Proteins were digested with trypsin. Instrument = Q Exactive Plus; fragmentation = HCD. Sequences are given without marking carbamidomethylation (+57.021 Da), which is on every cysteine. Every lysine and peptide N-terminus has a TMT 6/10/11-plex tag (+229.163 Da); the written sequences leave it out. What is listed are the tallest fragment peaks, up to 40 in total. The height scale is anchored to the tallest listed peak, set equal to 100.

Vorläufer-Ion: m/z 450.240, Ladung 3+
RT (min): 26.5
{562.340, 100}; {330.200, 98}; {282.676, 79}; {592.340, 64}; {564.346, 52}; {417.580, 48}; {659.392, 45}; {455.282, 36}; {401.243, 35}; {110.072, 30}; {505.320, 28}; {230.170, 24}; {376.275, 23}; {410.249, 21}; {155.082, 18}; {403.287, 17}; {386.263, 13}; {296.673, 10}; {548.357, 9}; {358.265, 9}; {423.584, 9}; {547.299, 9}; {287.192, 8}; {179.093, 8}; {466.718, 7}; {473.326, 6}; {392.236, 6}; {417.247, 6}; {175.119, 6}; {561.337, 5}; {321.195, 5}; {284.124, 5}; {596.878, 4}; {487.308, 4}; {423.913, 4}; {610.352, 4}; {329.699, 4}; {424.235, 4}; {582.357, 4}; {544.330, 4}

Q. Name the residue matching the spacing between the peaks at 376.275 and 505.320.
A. The peaks are 129.045 apart, matching glutamate (E) with residue mass 129.043.

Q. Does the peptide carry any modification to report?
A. Yes, phosphorylation on S3.

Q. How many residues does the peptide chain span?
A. It has 8 residues.

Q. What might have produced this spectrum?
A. GVS[Phospho]HPGEK
Estimated confidence: 99%

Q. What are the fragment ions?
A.
y3+: 562.340
y4++: 330.200
b4-H3PO4+: 592.340
prec-H3PO4+++: 417.580
y4+: 659.392
b3-H3PO4+: 455.282
imm. H: 110.072
y2+: 505.320
whole tag: 230.170
y1+: 376.275
int PG: 155.082
b2+: 386.263
b4-H3PO4++: 296.673
a2+: 358.265
b1+: 287.192
y4-H2O++: 321.195
int PGE: 284.124
y2-H2O+: 487.308
y3-H2O+: 544.330

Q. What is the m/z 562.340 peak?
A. m/z 562.340 is assigned as y3+, that is, the last 3 residues (GEK), charge 1+.

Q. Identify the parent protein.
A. Leucine-rich repeat flightless-interacting protein 1 (Lrrfip1, Q3UZ39), residues 282 to 289.